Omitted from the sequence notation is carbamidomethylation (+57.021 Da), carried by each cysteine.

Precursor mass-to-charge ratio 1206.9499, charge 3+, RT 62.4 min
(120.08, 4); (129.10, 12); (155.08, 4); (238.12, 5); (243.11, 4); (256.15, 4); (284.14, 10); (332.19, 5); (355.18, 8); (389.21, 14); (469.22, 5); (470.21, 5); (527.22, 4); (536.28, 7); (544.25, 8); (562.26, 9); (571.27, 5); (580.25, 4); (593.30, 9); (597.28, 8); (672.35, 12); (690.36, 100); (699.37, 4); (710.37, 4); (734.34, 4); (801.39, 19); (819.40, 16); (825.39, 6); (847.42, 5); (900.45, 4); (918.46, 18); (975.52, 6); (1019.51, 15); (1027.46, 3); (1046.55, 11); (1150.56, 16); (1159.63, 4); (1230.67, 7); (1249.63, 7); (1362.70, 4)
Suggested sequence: AIKPGTSVEYLAPWANQIDMALVMTVEPGFGGQK (probable, 90%)
Elemental formula: C164H256N40O48S2
Calculated monoisotopic mass: 3617.8262 Da
Precursor mass error: +0.5 ppm
Matched intensity: 82%
Bond coverage: 14 of 33
Taxon: Homo sapiens
Observed mass: 3617.828 Da
Labelled peaks: 690.36 = y(7), 801.39 = y(8)-18, 918.46 = y(9), 1150.56 = y(11), 819.40 = y(8), 1019.51 = y(10), 389.21 = y(4), 129.10 = y(1)-18, 1046.55 = b(10), 284.14 = int PW, 593.30 = y(6), 597.28 = int PWANQ, 355.18 = int APW, 544.25 = int PGFGGQ, 1249.63 = y(12), 536.28 = y(5), 1230.67 = b(12), 571.27 = int PGTSVE, 332.19 = y(3), 469.22 = int PWAN, 155.08 = int PG, 710.37 = int PWANQI, 120.08 = immonium F, 1362.70 = y(13), 1159.63 = b(11), 900.45 = y(9)-18, 243.11 = int NQ

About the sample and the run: Source species: Homo sapiens. Ions fragmented via HCD.